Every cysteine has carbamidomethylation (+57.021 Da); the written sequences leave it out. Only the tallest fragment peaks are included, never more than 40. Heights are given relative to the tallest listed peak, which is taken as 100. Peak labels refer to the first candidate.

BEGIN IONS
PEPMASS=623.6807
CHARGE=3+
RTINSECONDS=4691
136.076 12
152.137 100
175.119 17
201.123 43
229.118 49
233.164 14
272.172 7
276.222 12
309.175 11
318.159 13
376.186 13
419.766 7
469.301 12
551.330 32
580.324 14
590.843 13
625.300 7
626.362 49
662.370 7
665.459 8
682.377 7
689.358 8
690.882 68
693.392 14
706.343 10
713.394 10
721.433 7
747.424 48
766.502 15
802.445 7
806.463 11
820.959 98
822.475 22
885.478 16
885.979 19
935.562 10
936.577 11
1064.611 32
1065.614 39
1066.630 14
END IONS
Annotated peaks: y(14)++ = 820.959, y(12)++ = 690.882, y(11)++ = 626.362, b(2) = 229.118, y(13)++ = 747.424, a(2) = 201.123, int(PRPVT) = 551.330, y(15)++ iso1 = 885.979, y(1) = 175.119, y(15)++ = 885.478, y(9) = 1066.630, y(10)++ = 590.843, b(3) = 376.186, y(8)++ = 469.301, y(7)++ = 419.766
ID: VEFLEANEVPRPVTLR
Posterior probability: 99%
Lower-ranked matches: -
Mods: none; Calculated monoisotopic mass: 1868.0156 Da; Precursor error: +2.5 ppm; From protein: 28S rRNA (cytosine(4447)-C(5))-methyltransferase (NOP2, P46087); Neutral mass: 1868.020 Da

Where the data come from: organism=Homo sapiens. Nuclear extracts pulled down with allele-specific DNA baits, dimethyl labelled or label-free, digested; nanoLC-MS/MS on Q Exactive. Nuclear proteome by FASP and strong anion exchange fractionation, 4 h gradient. The method of fragmentation was HCD.